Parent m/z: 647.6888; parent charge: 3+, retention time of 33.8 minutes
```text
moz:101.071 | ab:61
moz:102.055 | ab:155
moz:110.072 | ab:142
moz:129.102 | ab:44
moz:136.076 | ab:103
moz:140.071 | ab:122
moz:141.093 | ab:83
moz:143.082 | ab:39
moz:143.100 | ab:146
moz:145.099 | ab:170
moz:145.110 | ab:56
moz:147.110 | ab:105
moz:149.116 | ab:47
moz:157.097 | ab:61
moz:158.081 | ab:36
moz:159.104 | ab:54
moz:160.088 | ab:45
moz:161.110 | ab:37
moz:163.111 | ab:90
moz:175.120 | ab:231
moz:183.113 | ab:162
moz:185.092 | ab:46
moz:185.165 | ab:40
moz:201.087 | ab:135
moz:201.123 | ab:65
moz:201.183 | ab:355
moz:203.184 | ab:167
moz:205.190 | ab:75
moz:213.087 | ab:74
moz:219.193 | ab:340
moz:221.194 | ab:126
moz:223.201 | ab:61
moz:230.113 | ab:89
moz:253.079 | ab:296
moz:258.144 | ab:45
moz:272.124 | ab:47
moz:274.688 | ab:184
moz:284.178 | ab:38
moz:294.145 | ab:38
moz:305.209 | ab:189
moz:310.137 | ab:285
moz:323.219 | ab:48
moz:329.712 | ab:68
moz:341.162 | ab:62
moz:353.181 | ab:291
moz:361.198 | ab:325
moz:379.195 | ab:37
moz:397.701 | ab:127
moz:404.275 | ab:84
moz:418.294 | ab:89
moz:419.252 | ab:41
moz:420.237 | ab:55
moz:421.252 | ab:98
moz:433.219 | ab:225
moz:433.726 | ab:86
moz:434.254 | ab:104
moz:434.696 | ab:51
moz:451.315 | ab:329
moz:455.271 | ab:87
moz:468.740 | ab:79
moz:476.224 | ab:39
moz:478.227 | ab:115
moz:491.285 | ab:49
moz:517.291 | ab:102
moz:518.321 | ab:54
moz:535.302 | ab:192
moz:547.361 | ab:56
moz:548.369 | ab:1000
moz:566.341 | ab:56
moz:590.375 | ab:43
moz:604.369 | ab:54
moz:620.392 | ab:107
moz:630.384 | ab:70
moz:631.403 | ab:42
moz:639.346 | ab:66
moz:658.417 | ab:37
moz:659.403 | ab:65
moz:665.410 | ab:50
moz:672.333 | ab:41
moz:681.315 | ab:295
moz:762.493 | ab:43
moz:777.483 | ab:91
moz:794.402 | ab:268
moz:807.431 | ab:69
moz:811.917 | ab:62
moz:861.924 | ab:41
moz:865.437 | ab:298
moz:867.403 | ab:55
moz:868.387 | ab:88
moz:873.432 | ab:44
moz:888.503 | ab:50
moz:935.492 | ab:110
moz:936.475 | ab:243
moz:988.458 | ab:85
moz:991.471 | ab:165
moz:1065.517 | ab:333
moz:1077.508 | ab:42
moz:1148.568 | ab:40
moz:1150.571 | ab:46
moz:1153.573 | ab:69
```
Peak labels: 451.315 is y1, 548.369 is y2, 274.688 is y2++, 681.315 is b3, 794.402 is b4, 865.437 is b5, 936.475 is b6, 1065.517 is b7, 658.417 is y3-H2O, 659.403 is y3-NH3, 272.124 is int AAE, 101.071 is Imm-Q, 102.055 is Imm-E
Best hit: [iTRAQ8plex]-SC[Carbamidomethyl]ELAAEVTQPK[iTRAQ8plex]
How sure: 99%
Could also be: -
Mods: an iTRAQ 8-plex tag on the N-terminus, carbamidomethylation on C2 and an iTRAQ 8-plex tag on K12 | Monoisotopic mass: 1940.0498 Da | Precursor error: -2.7 ppm | Bonds covered: 7 of 11 | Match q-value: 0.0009 | Observed mass: 1940.045 Da

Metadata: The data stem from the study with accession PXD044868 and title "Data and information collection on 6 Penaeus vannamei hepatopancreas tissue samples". Source species: Penaeus vannamei. The sample: material: hepatopancreas; treatment: white spot syndrome virus infection; time: 12 h post infection. The proteins had been digested by trypsin. The instrument used was Q Exactive HF.